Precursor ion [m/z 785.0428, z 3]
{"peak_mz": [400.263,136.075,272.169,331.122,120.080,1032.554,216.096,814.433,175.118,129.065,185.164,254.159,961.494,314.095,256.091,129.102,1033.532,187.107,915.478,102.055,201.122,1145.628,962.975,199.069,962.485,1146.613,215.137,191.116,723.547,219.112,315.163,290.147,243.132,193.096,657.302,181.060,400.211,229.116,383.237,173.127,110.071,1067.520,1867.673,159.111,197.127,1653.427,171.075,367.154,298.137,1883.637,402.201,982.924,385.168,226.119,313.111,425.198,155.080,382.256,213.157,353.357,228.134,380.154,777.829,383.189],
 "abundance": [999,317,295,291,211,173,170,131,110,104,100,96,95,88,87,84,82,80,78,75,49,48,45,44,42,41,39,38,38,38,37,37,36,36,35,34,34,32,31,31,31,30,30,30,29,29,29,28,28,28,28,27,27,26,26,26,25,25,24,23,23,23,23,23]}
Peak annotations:
- Imm-E, 102.055
- Imm-F, 120.080
- y1-H2O+, 129.102
- Imm-Y, 136.075
- internal SV-CO, 159.111
- internal SV, 187.107
- internal AF-CO, 191.116
- b2-NH3+, 199.069
- internal ID-CO, 201.122
- internal EI-CO, 215.137
- b2+, 216.096
- internal AF, 219.112
- internal VQ, 228.134
- internal ID, 229.116
- internal EI, 243.132
- internal PR, 254.159
- b3-H2O+, 313.111
- b3-NH3+, 314.095
- internal SVQ, 315.163
- b3+, 331.122
- y3-H2O+, 382.256
- y3-NH3+, 383.237
- y3+, 400.263
- y7+, 814.433
- y8+, 961.494
- y17++, 962.485
- y9+, 1032.554
- y10+, 1145.628
Proposed sequence: TNDVDGYESVQIAFGEIDPRK
Match confidence: probable, 90%
Mods: none
Formula: C102H157N27O37
Theoretical neutral mass: 2352.1234 Da
Error: -7.1 ppm
Share of listed intensity explained: 66%
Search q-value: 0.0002
Protein: Large ribosomal subunit protein uL3 (rplC, Q9L0E0)
Residues: 43-63
Species: Streptomyces coelicolor
Measured neutral mass: 2352.107 Da
Residues whose order the peaks leave open: T1-N2, D5-Q11, G15-D18, P19-K21

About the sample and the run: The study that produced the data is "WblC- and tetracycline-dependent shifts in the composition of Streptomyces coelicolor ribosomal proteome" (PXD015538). Origin (species): Streptomyces coelicolor A3(2). enzyme=trypsin. For these measurements the instrument was Q Exactive and fragmentation was done by HCD.